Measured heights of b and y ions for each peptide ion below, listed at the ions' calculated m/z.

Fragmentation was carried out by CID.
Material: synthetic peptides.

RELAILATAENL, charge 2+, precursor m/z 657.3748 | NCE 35
1) 591.83  100.0 "b11++"
2) 583.36  61.0 "b5"
3) 767.48  37.0 "b7"
4) 696.44  25.0 "b6"
5) 547.27  22.0 "y5"
6) 868.53  22.0 "b8"
7) 731.39  21.0 "y7"
8) 618.31  20.0 "y6"
9) 1068.60  18.0 "b10"
10) 939.56  15.0 "b9"
11) 470.27  10.0 "b4"
12) 534.81  10.0 "b10++"
13) 446.22  9.0 "y4"
14) 246.14  6.0 "y2"
15) 844.48  6.0 "y8"
16) 375.19  5.0 "y3"
17) 399.24  4.0 "b3"
18) 286.15  2.0 "b2"
19) 384.24  2.0 "b7++"
20) 434.77  2.0 "b8++"
21) 915.51  2.0 "y9"
22) 1182.65  2.0 "b11"

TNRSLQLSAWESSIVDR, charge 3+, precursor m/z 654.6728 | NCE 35
1) 643.83  100.0 "b11++"
2) 676.36  63.0 "y6"
3) 579.31  51.0 "b10++"
4) 805.41  47.0 "y7"
5) 389.21  38.0 "y3"
6) 486.27  34.0 "b9++"
7) 687.34  34.0 "b12++"
8) 589.33  33.0 "y5"
9) 496.25  32.0 "y8++"
10) 787.40  30.0 "b14++"
11) 991.48  28.0 "y8"
12) 971.53  26.0 "b9"
13) 836.94  24.0 "b15++"
14) 502.30  23.0 "y4"
15) 730.86  22.0 "b13++"
16) 873.96  11.0 "y15++"
17) 290.15  10.0 "y2"
18) 459.23  10.0 "b4"
19) 531.76  10.0 "y9++"
20) 575.28  10.0 "y10++"
21) 631.82  10.0 "y11++"
22) 813.46  9.0 "b7"
23) 450.75  8.0 "b8++"
24) 572.32  8.0 "b5"
25) 900.49  8.0 "b8"
26) 1062.52  7.0 "y9"
27) 407.23  6.0 "b7++"
28) 695.85  6.0 "y12++"
29) 700.37  6.0 "b6"
30) 795.91  6.0 "y14++"
31) 894.45  6.0 "b16++"
32) 403.21  5.0 "y7++"
33) 1149.55  4.0 "y10"
34) 251.65  3.0 "y4++"
35) 338.68  3.0 "y6++"
36) 350.69  3.0 "b6++"
37) 372.20  3.0 "b3"
38) 752.39  3.0 "y13++"
39) 930.98  3.0 "y16++"
40) 1157.61  3.0 "b10"
41) 230.12  2.0 "b4++"
42) 286.66  2.0 "b5++"
43) 295.17  1.0 "y5++"

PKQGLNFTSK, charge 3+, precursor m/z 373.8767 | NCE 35
1) 482.26  100.0 "y4"
2) 511.79  87.0 "y9++"
3) 335.19  74.0 "y3"
4) 596.30  66.0 "y5"
5) 234.14  26.0 "y2"
6) 262.66  25.0 "b5++"
7) 524.32  20.0 "b5"
8) 226.15  19.0 "b2"
9) 319.68  17.0 "b6++"
10) 241.63  14.0 "y4++"
11) 447.74  14.0 "y8++"
12) 147.11  13.0 "y1"
13) 354.21  10.0 "b3"
14) 487.26  10.0 "b9++"
15) 298.66  9.0 "y5++"
16) 638.36  8.0 "b6"
17) 393.22  7.0 "b7++"
18) 355.20  5.0 "y6++"
19) 443.74  5.0 "b8++"
20) 411.24  4.0 "b4"
21) 766.41  3.0 "y7"
22) 894.47  3.0 "y8"
23) 383.71  2.0 "y7++"
24) 709.39  2.0 "y6"
25) 785.43  2.0 "b7"
26) 168.10  1.0 "y3++"

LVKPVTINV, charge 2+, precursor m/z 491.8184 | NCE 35
1) 751.51  100.0 "b7"
2) 770.48  97.0 "y7"
3) 433.28  88.0 "b8++"
4) 642.38  66.0 "y6"
5) 232.13  53.0 "y2"
6) 213.16  36.0 "b2"
7) 865.55  20.0 "b8"
8) 341.25  16.0 "b3"
9) 537.38  14.0 "b5"
10) 638.42  14.0 "b6"
11) 345.21  12.0 "y3"
12) 446.26  10.0 "y4"
13) 869.55  4.0 "y8"
14) 376.26  3.0 "b7++"
15) 435.28  2.0 "y8++"
16) 545.33  2.0 "y5"
17) 385.74  1.0 "y7++"